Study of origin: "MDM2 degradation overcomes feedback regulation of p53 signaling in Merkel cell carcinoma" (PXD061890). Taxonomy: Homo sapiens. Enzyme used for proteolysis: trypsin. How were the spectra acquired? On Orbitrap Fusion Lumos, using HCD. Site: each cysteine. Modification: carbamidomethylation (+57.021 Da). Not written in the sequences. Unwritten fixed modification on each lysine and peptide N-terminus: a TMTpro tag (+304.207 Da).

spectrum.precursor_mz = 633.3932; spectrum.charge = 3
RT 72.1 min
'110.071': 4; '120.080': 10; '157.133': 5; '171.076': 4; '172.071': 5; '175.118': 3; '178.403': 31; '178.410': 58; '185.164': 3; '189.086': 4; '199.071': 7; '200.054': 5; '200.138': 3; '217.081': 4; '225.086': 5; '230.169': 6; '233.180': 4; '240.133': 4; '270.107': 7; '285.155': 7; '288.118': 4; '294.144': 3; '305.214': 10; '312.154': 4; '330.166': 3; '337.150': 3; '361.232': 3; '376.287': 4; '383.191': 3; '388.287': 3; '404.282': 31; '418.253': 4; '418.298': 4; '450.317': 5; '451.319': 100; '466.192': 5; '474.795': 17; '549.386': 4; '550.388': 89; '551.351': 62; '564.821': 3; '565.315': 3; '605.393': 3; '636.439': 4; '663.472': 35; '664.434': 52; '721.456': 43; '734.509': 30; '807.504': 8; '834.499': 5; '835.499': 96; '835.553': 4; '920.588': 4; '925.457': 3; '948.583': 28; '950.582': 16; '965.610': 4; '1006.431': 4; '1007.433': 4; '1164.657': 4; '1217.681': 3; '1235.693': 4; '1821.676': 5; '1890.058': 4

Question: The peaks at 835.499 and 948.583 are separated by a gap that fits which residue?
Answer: For a gap of 113.084, the match is leucine or isoleucine (L/I), with residue mass 113.084.

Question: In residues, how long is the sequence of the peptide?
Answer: The peptide is 12 residues long.

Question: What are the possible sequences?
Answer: VFIGNLN(+0.98)TALVK
How sure: probable

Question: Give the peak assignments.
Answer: 451.319 y1+; 550.388 y2+; 663.472 y3+; 734.509 y4+; 835.553 y5+; 950.582 y6+; 404.282 b1+; 551.351 b2+; 664.434 b3+; 721.456 b4+; 835.499 b5+; 948.583 b6+; 1164.657 b8+; 1235.693 b9+; 1217.681 b9-H2O+; 376.287 a1+; 636.439 a3+; 807.504 a5+; 920.588 a6+; 172.071 int GN; 189.086 int N(+0.98)T-CO; 199.071 int N(+0.98)T-H2O; 217.081 int N(+0.98)T; 270.107 int N(+0.98)TA-H2O; 285.155 int IGN; 288.118 int N(+0.98)TA; 312.154 int LN(+0.98)T-H2O; 330.166 int LN(+0.98)T; 120.080 immonium F; 305.214 tag ion

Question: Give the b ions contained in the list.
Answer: b1, b2, b3, b4, b5, b6, b8 and b9.

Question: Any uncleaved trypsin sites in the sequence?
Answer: Missed sites: 0.